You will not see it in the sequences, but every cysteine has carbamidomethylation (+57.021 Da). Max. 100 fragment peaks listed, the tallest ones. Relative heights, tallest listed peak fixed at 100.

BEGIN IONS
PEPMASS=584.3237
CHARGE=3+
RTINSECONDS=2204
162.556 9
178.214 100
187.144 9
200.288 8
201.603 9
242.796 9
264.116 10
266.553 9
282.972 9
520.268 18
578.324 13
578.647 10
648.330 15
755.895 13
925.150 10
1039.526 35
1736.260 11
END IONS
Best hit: KITIGQAPTEK[+114.0429]GHTR
ID confidence: 60%
Competing matches: n/a
Measured neutral mass: 1749.949 Da
Matched peaks:
m/z 1039.526: y8
m/z 520.268: y8++
m/z 648.330: y11++
m/z 578.324: prec-H2O+++
m/z 578.647: prec-NH3+++

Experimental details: Sample: Homo sapiens. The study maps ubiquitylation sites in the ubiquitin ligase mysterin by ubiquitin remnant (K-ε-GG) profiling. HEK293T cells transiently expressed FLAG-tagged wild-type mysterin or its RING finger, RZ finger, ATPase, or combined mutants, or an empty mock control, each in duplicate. Sample details: strain: HEK293T; material: cells; genotype: mysterin ATPase mutant (K2426A/K2775A) overexpression; extract: K-ε-GG ubiquitin remnant peptide enrichment. Protein cleavage by trypsin. The measurements used Orbitrap Fusion Lumos as the mass spectrometer and HCD for fragmentation.